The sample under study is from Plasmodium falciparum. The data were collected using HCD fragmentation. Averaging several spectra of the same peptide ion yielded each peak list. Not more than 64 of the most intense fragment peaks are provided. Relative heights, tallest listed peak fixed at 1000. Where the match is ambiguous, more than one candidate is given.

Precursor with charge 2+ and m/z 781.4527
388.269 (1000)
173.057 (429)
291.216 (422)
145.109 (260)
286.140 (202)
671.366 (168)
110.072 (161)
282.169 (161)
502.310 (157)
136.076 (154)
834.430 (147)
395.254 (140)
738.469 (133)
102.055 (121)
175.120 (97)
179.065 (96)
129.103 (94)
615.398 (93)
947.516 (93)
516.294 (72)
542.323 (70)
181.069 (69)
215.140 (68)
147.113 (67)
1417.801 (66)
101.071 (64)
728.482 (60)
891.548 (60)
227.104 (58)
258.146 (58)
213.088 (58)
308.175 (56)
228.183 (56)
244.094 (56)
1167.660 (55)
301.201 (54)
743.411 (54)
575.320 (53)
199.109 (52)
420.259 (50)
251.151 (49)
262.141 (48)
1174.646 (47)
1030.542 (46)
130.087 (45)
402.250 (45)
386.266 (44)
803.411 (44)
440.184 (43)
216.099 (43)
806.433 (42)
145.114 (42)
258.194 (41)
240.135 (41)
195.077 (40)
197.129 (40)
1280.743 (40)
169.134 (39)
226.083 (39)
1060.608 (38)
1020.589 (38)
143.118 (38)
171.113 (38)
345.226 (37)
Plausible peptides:
  (+144.10)-HLFEYLLNPK(+144.10) [secure]
Mods: an iTRAQ 4-plex tag on the N-terminus and an iTRAQ 4-plex tag on K10
Calculated mass: 1560.8908 Da
Order taken from the database: none
Fragment ions: 291.216 y1 | 388.269 y2 | 502.310 y3 | 615.398 y4 | 728.482 y5 | 891.548 y6 | 1020.589 y7 | 1167.660 y8 | 1280.743 y9 | 282.169 b1 | 395.254 b2 | 542.323 b3 | 671.366 b4 | 834.430 b5 | 947.516 b6 | 1060.608 b7 | 1174.646 b8 | 806.433 a5 | 440.184 int(FEY) | 102.055 Imm-E | 110.072 Imm-H | 136.076 Imm-Y | 145.109 whole tag